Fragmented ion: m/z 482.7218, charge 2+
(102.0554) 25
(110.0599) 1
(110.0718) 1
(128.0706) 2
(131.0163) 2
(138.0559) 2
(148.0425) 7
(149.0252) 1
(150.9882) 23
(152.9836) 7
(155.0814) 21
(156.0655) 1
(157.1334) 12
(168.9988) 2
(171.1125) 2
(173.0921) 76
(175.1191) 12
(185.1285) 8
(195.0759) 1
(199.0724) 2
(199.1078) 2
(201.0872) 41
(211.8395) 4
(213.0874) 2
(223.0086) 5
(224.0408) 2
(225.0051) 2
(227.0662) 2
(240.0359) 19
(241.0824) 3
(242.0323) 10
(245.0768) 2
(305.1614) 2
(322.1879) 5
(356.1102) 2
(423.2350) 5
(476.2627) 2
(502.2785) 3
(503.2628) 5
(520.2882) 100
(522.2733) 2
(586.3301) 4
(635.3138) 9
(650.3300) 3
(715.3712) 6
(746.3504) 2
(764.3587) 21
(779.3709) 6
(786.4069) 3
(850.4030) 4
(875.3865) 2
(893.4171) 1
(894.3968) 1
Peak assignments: y4 = 520.2882, a2 = 173.0921, b2 = 201.0872, Imm-E = 102.0554, y6 = 764.3587, y1 = 175.1191, y5 = 635.3138, y4-NH3 = 503.2628, y2 = 322.1879, y3 = 423.2350, y4-H2O = 502.2785, y2-NH3 = 305.1614, int PT = 199.1078, y7-H2O = 875.3865, int ED = 245.0768, int DP = 213.0874, int PT-CO = 171.1125, y6-H2O = 746.3504, int ED-H2O = 227.0662
Sequence: AEEDPTFR
Assignment confidence: very high
Alternative assignments: none
Precursor error: -0.8 ppm
Explained intensity: 65%
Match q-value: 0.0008
Protein match: Elongation factor G (fusA, P80868)
Protein's organism: Bacillus subtilis
Measured neutral mass: 963.429 Da
Termini: one end was not made by the enzyme
Residues the ladder does not order: A1-E2

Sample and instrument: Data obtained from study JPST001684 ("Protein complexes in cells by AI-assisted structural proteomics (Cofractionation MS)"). Species: Bacillus subtilis subsp. subtilis str. 168. Sample details: strain: 168. Enzymatic digestion was performed using trypsin. Acquisition instrument: Q Exactive.